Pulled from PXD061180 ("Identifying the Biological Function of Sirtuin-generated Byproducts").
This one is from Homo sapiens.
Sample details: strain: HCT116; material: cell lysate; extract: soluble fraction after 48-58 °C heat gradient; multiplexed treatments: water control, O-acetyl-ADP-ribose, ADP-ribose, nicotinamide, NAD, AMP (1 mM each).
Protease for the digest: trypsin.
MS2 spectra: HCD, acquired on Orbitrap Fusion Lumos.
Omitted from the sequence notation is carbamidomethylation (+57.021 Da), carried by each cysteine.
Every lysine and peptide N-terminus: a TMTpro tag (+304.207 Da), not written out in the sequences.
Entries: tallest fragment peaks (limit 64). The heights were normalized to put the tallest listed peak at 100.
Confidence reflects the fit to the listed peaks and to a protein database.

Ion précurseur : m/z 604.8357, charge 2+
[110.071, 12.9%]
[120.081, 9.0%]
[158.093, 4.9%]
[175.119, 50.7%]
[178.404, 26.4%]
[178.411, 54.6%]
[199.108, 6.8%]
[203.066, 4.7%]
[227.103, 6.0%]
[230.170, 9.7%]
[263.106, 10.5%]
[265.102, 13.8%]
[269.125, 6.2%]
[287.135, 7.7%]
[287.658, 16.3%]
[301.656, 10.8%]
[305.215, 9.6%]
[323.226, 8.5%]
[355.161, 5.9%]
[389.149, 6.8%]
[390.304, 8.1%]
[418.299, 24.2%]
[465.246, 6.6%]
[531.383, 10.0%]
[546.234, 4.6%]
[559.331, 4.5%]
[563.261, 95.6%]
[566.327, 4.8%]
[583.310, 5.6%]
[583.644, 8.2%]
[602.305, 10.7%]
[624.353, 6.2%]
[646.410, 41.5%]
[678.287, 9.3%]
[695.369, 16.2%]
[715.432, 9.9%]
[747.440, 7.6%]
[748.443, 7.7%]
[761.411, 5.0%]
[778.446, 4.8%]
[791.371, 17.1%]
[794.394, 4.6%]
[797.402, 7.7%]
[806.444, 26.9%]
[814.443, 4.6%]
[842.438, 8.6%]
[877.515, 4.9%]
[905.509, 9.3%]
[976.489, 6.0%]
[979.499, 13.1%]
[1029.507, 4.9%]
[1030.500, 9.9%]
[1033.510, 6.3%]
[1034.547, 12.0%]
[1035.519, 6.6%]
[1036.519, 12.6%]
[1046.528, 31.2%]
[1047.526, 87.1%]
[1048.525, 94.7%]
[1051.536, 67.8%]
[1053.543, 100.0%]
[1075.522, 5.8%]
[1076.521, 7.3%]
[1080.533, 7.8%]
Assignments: 175.119 is y1+; 563.261 is y4+; 678.287 is y5+; 791.371 is y6+; 418.299 is b1+; 531.383 is b2+; 646.410 is b3+; 806.444 is b4+; 905.509 is b5+; 1034.547 is b6+; 158.093 is y1-NH3+; 287.135 is y2-NH3+; 546.234 is y4-NH3+; 390.304 is a1+; 778.446 is a4+; 877.515 is a5+; 389.149 is internal LDC; 305.215 is tag ion
Likeliest peptide: ILDCVER
Chance of being right: 99%
Mods: only the fixed ones
Chemical formula: C45[13C]7H90N12[15N]2O16S
Theoretical neutral mass: 1207.6555 Da
Share of listed intensity explained: 31%
Bonds covered: 6 of 6
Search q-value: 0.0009
Protein: Telomeric repeat-binding factor 2-interacting protein 1 (TERF2IP, Q9NYB0)
Protein's organism: Homo sapiens
Residues the ladder does not order: none